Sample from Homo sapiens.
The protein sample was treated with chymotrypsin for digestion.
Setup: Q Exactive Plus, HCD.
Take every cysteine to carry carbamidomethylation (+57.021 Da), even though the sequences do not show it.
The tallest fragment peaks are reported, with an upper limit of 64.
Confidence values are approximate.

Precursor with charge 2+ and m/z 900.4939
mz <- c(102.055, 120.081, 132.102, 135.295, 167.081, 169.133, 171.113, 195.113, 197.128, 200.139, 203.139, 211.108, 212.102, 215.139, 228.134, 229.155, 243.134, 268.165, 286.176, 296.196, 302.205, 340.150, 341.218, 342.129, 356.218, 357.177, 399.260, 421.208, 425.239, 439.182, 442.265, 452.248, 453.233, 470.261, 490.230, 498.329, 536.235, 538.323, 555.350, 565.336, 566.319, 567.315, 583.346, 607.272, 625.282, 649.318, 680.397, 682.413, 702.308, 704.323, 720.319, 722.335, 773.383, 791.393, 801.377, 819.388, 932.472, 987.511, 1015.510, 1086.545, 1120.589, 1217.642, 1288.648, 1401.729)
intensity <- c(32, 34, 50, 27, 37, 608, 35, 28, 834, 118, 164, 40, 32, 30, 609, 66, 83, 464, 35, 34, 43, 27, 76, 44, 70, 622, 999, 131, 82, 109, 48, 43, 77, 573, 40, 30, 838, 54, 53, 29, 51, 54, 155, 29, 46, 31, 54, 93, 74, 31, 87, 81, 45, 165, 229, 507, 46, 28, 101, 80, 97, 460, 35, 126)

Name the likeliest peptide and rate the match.
1. NLEILPPPEDPSVPVAL (0.99)

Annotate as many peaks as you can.
102.055: imm E; 132.102: y1+; 169.133: internal VP-CO; 171.113: internal VA; 195.113: internal PP; 197.128: internal VP; 200.139: a2+; 203.139: y2+; 211.108: b2-NH3+; 215.139: internal LE-CO; 228.134: b2+; 243.134: internal LE; 268.165: internal PVA; 296.196: internal VPV; 302.205: y3+; 340.150: b3-NH3+; 342.129: internal PED; 356.218: internal LEI; 357.177: b3+; 399.260: y4+; 421.208: internal PPPE; 439.182: internal PPED; 442.265: a4+; 452.248: b4-H2O+; 453.233: b4-NH3+; 470.261: b4+; 498.329: y5+; 536.235: internal PPPED; 555.350: a5+; 565.336: b5-H2O+; 566.319: b5-NH3+; 583.346: b5+; 625.282: internal PEDPSV; 680.397: b6+; 682.413: y7+; 1120.589: y11+; 1217.642: y12+; 1401.729: b13+